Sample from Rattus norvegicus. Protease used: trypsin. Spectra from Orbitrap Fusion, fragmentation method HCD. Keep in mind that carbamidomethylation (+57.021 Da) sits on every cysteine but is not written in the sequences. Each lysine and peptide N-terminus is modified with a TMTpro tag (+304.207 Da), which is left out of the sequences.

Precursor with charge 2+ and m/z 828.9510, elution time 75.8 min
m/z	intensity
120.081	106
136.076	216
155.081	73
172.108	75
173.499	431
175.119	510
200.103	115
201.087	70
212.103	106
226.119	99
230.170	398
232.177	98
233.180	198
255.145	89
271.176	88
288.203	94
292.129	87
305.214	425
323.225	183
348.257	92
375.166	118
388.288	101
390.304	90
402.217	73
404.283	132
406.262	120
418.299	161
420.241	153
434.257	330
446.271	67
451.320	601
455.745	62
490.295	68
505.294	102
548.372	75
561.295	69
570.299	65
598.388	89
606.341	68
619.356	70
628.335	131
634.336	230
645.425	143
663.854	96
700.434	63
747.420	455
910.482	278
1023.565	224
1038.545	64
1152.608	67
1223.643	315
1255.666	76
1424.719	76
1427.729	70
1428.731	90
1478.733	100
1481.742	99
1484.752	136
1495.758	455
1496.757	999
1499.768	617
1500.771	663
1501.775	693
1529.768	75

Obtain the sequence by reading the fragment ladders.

The precursor, m/z 828.9510 with charge state 2+, has neutral mass 1655.887 Da.

y series, reading in from the C-terminus, initial value water plus a proton (19.018):
y1 175.119: +156.101 = R
y2 288.203: +113.084 = L/I
y ion 619.356: +331.153 = a gap of unknown composition
y ion 1023.565: +404.209 = a gap of unknown composition
y ion 1152.608: +129.043 = E
y ion 1223.643: +71.035 = A
Mass difference, last y ion to MH+: 433.25 = E with the terminal +304.21

The b ladder begins at 1.007 (a proton) and is read from the N-terminus:
b1 434.257: +433.250 = E with the terminal +304.21
b2 505.294: +71.037 = A
b3 634.336: +129.042 = E
b4 747.420: +113.084 = L/I
b5 910.482: +163.062 = Y
b6 1038.545: +128.063 = Q

The steps fix EAELYQ<331.153>LR, where a mass stands for residues that they leave open. Any L could be I.

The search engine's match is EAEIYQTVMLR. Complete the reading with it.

331.153 Da is TVM, whose residues add up to 331.157.
The whole peptide comes to 1655.888 Da, against 1655.887 measured.

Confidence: 99%
Identified fragments: 136.076 [imm. Y], 175.119 [y1], 271.176 [y2-NH3], 288.203 [y2], 305.214 [cleaved tag], 402.217 [y3-NH3], 406.262 [a1], 434.257 [b1], 455.745 [y7 2+], 505.294 [b2], 606.341 [a3], 619.356 [y5], 634.336 [b3], 747.420 [b4], 910.482 [b5], 1023.565 [y8], 1038.545 [b6], 1152.608 [y9], 1223.643 [y10]